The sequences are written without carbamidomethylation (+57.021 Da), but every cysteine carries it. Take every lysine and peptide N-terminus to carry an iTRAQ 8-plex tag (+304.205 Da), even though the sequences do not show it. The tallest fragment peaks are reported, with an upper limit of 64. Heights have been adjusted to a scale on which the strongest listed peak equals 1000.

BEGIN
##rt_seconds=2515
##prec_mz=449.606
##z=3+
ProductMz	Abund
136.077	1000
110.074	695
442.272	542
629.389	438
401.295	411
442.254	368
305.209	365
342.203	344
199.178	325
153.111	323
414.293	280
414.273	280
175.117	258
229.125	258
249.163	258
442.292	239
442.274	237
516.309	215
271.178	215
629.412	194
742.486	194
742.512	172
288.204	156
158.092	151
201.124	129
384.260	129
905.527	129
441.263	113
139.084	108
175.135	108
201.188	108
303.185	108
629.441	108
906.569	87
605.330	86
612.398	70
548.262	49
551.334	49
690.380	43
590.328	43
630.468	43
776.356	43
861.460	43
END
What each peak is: 136.077 Imm-Y, 158.092 y1-NH3, 175.117 y1, 271.178 y2-NH3, 288.204 y2, 305.209 cleaved tag, 342.203 int(ILD), 384.260 y3-NH3, 401.295 y3, 414.273 a1, 442.272 b1, 516.309 y4, 605.330 b2, 629.389 y5, 742.486 y6
Best candidate: HYILDLLR
P(correct): 0.99
Monoisotopic mass: 1345.8025 Da
Cleavages seen: 7 of 7
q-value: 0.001
Organism: Felis catus
Observed mass: 1345.796 Da
Order not fixed by the main ion series: none

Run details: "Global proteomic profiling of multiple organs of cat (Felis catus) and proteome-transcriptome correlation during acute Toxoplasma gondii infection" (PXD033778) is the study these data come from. The sample was sourced from Felis catus. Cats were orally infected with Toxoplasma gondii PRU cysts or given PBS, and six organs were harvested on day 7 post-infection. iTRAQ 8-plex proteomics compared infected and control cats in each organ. Sample details: time: 7 days post-infection. Cleavage enzyme: trypsin. Data were collected on TripleTOF 5600.